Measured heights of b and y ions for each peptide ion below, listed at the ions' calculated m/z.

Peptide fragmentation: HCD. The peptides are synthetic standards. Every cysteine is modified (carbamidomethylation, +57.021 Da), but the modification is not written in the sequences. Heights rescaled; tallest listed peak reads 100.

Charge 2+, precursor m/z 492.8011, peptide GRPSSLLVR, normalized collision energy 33
175.119;55 [y1],
214.130;41 [b2],
274.187;4 [y2],
356.211;4 [b7++],
386.240;33 [y7++],
387.271;4 [y3],
464.290;4 [y8++],
485.247;4 [b5],
500.355;3 [y4],
587.388;10 [y5],
598.331;20 [b6],
674.420;15 [y6],
711.415;32 [b7],
771.472;100 [y7],
810.483;18 [b8]

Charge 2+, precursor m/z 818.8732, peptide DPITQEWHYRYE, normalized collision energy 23
213.087;5 [b2],
326.171;8 [b3],
427.219;8 [b4],
467.225;13 [y3],
630.288;18 [y4],
656.291;24 [y9++],
663.815;18 [b10++],
684.320;11 [b6],
712.833;8 [y10++],
745.347;16 [b11++],
761.360;100 [y11++],
767.347;13 [y5],
870.399;5 [b7],
953.426;13 [y6],
1007.458;8 [b8],
1082.469;11 [y7],
1170.521;3 [b9],
1210.528;8 [y8],
1311.575;11 [y9]

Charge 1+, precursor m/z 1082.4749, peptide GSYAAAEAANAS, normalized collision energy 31
379.161;69 [b4],
450.198;99 [b5],
521.235;77 [b6],
650.278;79 [b7],
721.315;100 [b8],
792.352;80 [b9],
977.432;63 [b11]